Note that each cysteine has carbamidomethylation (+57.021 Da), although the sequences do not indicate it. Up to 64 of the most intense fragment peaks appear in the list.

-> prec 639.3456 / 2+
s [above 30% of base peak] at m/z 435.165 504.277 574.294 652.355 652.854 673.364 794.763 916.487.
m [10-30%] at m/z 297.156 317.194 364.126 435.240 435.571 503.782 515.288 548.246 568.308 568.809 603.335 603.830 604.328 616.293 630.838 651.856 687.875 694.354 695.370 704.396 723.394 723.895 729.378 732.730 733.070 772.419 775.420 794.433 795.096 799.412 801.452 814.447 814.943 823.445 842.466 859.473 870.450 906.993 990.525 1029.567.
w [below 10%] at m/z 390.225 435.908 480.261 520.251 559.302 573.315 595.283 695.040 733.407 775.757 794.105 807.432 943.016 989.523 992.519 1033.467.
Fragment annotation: 574.294 -> y5, 673.364 -> y6, 801.452 -> y7, 916.487 -> y8, 1029.567 -> y9, 515.288 -> y9^2+, 704.396 -> b6, 630.838 -> precursor-NH3^2+
Match: TFIDKVAEAQR (strong)
Modifications: none | Chemical formula: C56H92N16O18 | Error: -0.7 ppm | Share of listed intensity explained: 14% | Bonds covered: 5 of 10 | From protein: Glutamine synthetase (glnA, Q1DDV0) | Position in protein: 204-214 | Residues the ladder does not order: T1-F2, A7-R11
Likely interfering peptide: VHKDDVLGQLNRPATPAAPAQPAGPRPNAAR (5+, m/z 637.95): 317.194 -> y3, 595.283 -> b5, 694.354 -> b6, 807.432 -> b7, 992.519 -> b9

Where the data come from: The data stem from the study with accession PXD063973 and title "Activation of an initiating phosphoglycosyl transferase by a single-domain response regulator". The sample is from Myxococcus xanthus DK 1622. The sample: strain: DK1622 background; material: cells. The proteins had been digested by trypsin. The instrument in this experiment was Orbitrap Exploris 480; ions were fragmented by HCD.